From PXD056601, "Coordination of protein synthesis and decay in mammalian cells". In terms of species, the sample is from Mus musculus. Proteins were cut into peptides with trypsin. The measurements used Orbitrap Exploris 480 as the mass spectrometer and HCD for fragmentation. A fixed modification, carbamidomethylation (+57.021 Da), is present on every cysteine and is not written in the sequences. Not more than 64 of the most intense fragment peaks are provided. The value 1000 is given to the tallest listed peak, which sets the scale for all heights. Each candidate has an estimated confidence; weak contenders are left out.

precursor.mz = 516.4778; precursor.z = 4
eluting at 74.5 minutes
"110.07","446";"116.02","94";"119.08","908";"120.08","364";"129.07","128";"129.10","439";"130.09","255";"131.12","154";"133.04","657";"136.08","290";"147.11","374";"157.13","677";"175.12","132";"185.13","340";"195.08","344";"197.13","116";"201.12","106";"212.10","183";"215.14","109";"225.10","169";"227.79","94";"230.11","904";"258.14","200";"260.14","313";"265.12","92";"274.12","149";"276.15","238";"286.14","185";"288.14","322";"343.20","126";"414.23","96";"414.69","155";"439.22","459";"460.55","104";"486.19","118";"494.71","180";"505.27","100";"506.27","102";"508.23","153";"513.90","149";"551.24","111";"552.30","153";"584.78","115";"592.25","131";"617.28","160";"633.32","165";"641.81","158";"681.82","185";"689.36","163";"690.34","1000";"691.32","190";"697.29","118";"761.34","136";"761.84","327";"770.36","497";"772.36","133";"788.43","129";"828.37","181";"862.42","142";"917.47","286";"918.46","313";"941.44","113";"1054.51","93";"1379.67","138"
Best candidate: SHNCQTSAEMFMHLQNK - 0.60
Measured neutral mass: 2061.882 Da
Fragment matches:
y1	147.11
y7	917.47
b2	225.10
y1-H2O	129.10
y1-NH3	130.09
H immonium	110.07
F immonium	120.08
C(cam) immonium	133.04
Probably mixed in: TQIAICPNNHEVHIYEK (4+, m/z 517.26): b2 230.11, y2 276.15, y3 439.22, y4 552.30, y5 689.36, y6 788.43, y11 1379.67